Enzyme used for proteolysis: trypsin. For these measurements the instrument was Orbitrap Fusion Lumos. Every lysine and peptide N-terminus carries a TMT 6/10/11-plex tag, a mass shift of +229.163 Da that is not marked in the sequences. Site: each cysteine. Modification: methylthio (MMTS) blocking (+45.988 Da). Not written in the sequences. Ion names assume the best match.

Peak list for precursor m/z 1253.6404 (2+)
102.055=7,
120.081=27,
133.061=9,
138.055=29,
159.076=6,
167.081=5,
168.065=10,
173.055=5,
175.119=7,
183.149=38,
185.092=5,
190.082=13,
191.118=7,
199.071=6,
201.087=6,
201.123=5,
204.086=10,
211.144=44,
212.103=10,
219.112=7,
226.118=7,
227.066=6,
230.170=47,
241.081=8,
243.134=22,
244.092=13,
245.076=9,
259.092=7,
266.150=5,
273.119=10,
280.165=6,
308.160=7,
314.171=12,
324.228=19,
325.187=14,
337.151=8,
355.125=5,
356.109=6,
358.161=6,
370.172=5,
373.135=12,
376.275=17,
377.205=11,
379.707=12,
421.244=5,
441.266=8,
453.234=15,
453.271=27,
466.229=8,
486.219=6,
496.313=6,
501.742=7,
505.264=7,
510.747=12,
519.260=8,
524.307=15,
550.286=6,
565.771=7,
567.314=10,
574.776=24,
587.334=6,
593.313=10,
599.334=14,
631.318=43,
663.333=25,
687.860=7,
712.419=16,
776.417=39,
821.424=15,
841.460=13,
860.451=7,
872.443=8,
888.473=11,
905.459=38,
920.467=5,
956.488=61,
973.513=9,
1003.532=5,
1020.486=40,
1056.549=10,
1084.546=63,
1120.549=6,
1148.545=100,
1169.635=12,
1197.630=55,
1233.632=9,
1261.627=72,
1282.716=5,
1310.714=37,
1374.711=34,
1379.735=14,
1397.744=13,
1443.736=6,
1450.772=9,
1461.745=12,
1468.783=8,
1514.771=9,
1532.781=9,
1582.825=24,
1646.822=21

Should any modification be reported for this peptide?
Yes. To report: oxidation on M1.

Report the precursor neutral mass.
Result 2505.266 Da; calc: (m/z − 1.00728) × 2.

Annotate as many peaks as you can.
* 133.06 = y1 +N
* 190.08 = y2 +G
* 337.15 = y3 +F
* 860.45 = y8
* 377.21 = b1 +M(+15.99)
* 505.26 = b2 +Q
* 663.33 = b4 +GT
* 776.42 = b5 +L
* 905.46 = b6 +E
* 1020.49 = b7 +D
* 1148.55 = b8 +Q
* 1261.63 = b9 +I
* 1374.71 = b10 +I
* 1461.75 = b11 +S
* 1532.78 = b12 +A
* 1646.82 = b13 +N
* 173.06 = y2-NH3
* 956.49 = y9-H2O
* 1468.78 = y14-H2O
* 441.27 = b2-CH4SO
* 599.33 = b4-CH4SO
* 712.42 = b5-CH4SO
* 841.46 = b6-CH4SO
* 1084.55 = b8-CH4SO
* 1197.63 = b9-CH4SO
* 1310.71 = b10-CH4SO
* 1397.74 = b11-CH4SO
* 1443.74 = b11-H2O
* 1514.77 = b12-H2O
* 1582.83 = b13-CH4SO
* 1120.55 = a8
* 1233.63 = a9
* 273.12 = int SAN
* 314.17 = int LEA
* 324.23 = int PLL
* 325.19 = int NPL
* 355.13 = int EDQ-H2O
* 358.16 = int LED
* 370.17 = int SANP
* 373.14 = int EDQ
* 453.27 = int PLLE
* 486.22 = int LEDQ
* 524.31 = int PLLEA
* 102.06 = imm(E)
* 120.08 = imm(F)
* 230.17 = intact tag

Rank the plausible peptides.
M(+15.99)QGTLEDQIISANPLLEAFGN
Probability correct: 99%

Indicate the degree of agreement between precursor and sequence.
The calculated m/z equals 1253.6385; accordingly, the error equals +1.5 ppm.

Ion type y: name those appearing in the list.
y1, y2, y3 and y8.

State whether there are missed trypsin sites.
None were missed.

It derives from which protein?
Myosin-2 (Myh2, G3UW82), residues 215 to 235; the same sequence is also encoded elsewhere (other genes: 3).